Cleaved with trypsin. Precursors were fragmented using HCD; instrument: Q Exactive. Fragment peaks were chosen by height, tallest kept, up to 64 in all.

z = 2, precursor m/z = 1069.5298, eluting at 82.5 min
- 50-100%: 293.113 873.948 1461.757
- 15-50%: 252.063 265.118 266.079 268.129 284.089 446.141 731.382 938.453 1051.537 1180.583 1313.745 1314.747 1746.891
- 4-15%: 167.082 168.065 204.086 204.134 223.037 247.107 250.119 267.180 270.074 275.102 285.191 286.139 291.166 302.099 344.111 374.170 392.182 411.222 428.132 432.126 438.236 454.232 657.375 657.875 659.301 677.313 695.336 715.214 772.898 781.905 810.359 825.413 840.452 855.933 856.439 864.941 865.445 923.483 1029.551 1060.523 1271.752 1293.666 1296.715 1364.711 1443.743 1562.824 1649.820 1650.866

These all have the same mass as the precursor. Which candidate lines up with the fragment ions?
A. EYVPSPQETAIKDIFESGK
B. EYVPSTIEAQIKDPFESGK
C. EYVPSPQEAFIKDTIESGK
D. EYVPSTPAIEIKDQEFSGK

Option D: EYVPSTPAIEIKDQEFSGK.

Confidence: 90%
Annotation:
- 204.13: y2
- 291.17: y3
- 438.24: y4
- 695.34: y6
- 810.36: y7
- 938.45: y8
- 1051.54: y9
- 1180.58: y10
- 1293.67: y11
- 1364.71: y12
- 1461.76: y13
- 731.38: y13(2+)
- 781.91: y14(2+)
- 1746.89: y16
- 873.95: y16(2+)
- 923.48: y17(2+)
- 293.11: b2
- 392.18: b3
- 677.31: b6
- 1443.74: b13
- 772.90: y14-18(2+)
- 864.94: y16-18(2+)
- 275.10: b2-18
- 374.17: b3-18
- 659.30: b6-18
- 265.12: a2
- 1060.52: parent-18(2+)
- 268.13: int. PST-18
- 286.14: int. PST
- 411.22: int. PAIE
- 454.23: int. PSTPA
- 865.45: y16-18(2+)+i